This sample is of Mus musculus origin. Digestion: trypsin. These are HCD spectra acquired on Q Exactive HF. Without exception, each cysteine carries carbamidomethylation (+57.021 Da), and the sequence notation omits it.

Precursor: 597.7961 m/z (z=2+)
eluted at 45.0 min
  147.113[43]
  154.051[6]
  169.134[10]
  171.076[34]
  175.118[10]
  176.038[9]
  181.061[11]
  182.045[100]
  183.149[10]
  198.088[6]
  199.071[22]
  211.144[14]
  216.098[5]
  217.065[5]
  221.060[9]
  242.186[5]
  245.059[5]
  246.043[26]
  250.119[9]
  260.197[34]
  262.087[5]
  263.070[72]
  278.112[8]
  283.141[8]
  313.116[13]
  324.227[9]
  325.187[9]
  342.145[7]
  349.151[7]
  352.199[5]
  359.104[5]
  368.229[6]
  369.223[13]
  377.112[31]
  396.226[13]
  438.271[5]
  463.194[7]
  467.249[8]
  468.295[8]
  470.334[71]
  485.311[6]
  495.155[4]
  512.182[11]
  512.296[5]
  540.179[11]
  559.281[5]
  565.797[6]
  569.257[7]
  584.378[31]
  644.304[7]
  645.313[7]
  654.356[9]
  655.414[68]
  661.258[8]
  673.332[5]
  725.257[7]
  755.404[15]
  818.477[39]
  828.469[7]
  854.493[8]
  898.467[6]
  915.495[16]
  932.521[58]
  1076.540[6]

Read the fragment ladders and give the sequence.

The precursor has m/z 597.7961 and charge 2+, which gives a neutral mass of 1193.578 Da.

In the y series, reading runs from the C-terminus and begins at water plus a proton (19.018):
y1 147.113: +128.095 = K
y2 260.197: +113.084 = L/I
y4 470.334: +210.137 = a gap, perhaps L/I + P
y5 584.378: +114.044 = N
y6 655.414: +71.036 = A
y7 818.477: +163.063 = Y
y8 932.521: +114.044 = N
Delta mass, final y ion to intact peptide (MH+): 262.06 = a gap, perhaps D + M(+15.99), or M + M

b ladder (N-terminus first), start = proton (1.007):
b2 263.070: +262.063 = a gap, perhaps D + M(+15.99), or M + M
b3 377.112: +114.042 = N
b4 540.179: +163.067 = Y
b6 725.257: +185.078 = a gap, perhaps A + N, or G + Q

Together the steps give [gap 262.063]NYAN[gap 210.137]LK, with each open stretch written as its mass. Leu and Ile weigh the same, so both are written L.

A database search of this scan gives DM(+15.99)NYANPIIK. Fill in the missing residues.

262.063 Da is DM(+15.99), whose residues add up to 262.062.
210.137 Da is PI, whose residues add up to 210.137.
Calculated mass 1193.575 Da; observed 1193.578 Da.

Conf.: 99%
Peaks accounted for: 263.070 is b_2 | 470.334 is y_4 | 655.414 is y_6 | 932.521 is y_8 | 147.113 is y_1 | 818.477 is y_7 | 260.197 is y_2 | 377.112 is b_3 | 584.378 is y_5 | 199.071 is b_2-CH4SO | 915.495 is y_8-NH3 | 211.144 is internal PI | 396.226 is internal ANPI | 313.116 is b_3-CH4SO | 512.182 is a_4 | 540.179 is b_4 | 183.149 is internal PI-CO | 324.227 is internal PII | 250.119 is internal NY-CO | 325.187 is internal NPI | 283.141 is internal ANP | 278.112 is internal NY | 661.258 is b_6-CH4SO | 463.194 is internal NYAN | 725.257 is b_6 | 349.151 is internal NYA | 565.797 is p-CH4SO^2 | 245.059 is b_2-H2O | 242.186 is y_2-H2O | 438.271 is internal NPII | 359.104 is b_3-H2O | 262.087 is internal M(+15.99)N